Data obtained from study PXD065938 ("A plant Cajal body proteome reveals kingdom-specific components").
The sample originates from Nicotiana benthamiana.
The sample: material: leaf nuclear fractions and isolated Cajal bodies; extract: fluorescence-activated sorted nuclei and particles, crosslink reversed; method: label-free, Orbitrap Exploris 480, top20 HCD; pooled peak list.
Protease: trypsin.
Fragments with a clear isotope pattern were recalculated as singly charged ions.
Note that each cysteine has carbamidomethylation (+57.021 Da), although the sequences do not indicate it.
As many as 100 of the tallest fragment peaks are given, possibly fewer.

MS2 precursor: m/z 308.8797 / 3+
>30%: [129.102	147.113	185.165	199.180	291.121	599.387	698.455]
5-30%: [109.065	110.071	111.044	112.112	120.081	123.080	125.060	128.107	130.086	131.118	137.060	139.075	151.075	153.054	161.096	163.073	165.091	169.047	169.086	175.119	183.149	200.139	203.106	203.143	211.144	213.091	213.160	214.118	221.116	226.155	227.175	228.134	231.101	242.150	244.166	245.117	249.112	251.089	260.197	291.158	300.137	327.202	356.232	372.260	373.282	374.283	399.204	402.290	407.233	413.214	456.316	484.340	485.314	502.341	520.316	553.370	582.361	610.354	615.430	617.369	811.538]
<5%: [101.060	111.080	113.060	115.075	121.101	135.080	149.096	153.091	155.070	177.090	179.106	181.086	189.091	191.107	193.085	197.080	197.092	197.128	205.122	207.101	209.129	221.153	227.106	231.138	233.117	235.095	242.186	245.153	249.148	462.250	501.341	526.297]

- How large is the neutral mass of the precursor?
  By the relation M = (m/z − 1.00728) × 3, M is 923.617 Da.

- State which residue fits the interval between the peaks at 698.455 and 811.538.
  Spacing 113.083 -> leucine or isoleucine (L/I), residue mass 113.084.

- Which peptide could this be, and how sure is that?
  {"LIVNIKPK": 0.99}

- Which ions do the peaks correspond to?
  129.102	y1-H2O+
130.086	y1-NH3+
147.113	y1+
199.180	a2+
226.155	y2-H2O+
227.175	b2+
244.166	y2+
327.202	int(IVN)
372.260	y3+
553.370	b5+
582.361	y5-NH3+
599.387	y5+
698.455	y6+
811.538	y7+